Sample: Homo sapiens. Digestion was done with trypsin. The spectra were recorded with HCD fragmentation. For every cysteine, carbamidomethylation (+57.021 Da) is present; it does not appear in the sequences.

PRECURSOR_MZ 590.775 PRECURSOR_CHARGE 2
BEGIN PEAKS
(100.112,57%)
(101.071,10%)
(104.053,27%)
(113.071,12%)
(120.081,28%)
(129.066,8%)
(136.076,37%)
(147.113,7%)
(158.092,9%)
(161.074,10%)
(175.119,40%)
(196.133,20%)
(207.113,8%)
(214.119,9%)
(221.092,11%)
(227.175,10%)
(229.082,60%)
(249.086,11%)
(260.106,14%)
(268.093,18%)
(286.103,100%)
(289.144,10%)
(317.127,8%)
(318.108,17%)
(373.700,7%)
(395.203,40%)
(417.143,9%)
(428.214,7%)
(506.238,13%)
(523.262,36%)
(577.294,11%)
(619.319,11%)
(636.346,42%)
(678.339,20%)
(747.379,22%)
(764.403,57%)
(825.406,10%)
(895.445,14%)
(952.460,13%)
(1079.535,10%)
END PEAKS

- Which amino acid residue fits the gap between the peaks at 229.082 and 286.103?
  It works out to 57.021, which fits glycine (G) (residue mass 57.021).

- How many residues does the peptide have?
  Length: 10 residues.

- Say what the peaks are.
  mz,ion
175.119,y1
395.203,y3
523.262,y4
636.346,y5
764.403,y6
895.445,y7
952.460,y8
229.082,b2
286.103,b3
417.143,b4
158.092,y1-NH3
506.238,y4-NH3
619.319,y5-NH3
747.379,y6-NH3
268.093,b3-H2O
129.066,int. AG
221.092,int. GY
260.106,int. MQ
317.127,int. GMQ
101.071,Imm-Q
104.053,Imm-M
136.076,Imm-Y

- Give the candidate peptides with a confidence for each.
  [Acetyl]-DAGMQLQGYR (firm)

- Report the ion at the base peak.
  m/z 286.103 = b3; the first 3 residues (DAG), charge 1+.

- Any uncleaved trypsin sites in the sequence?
  No missed sites.

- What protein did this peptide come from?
  Aspartate aminotransferase, mitochondrial (GOT2, P00505), residues 171 to 180.

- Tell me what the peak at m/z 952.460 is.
  Ion y8 is the peak at m/z 952.460: the last 8 residues (GMQLQGYR), charge 1+.